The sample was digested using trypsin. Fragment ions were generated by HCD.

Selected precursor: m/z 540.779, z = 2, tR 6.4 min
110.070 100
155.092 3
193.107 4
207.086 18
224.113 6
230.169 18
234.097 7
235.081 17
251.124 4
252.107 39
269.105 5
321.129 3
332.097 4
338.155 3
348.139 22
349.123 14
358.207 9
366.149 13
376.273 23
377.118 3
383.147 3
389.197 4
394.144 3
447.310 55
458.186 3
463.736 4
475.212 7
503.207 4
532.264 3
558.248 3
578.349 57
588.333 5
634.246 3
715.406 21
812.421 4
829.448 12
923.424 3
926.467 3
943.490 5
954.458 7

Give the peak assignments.
376.273 = y1; 447.310 = y2; 578.349 = y3; 715.406 = y4; 358.207 = y4++; 829.448 = y5; 943.490 = y6; 252.107 = b2; 366.149 = b3; 503.207 = b4; 634.246 = b5; 812.421 = y5-NH3; 926.467 = y6-NH3; 463.736 = y6-NH3++; 234.097 = b2-H2O; 235.081 = b2-NH3; 348.139 = b3-H2O; 349.123 = b3-NH3; 224.113 = a2; 338.155 = a3; 475.212 = a4; 532.264 = precursor-NH3++; 269.105 = internal-HM; 383.147 = internal-NHM; 110.070 = Imm-H; 230.169 = intact tag

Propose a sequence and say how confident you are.
HNNHMAK(+229.16), probability 99%

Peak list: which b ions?
b2, b3, b4 and b5.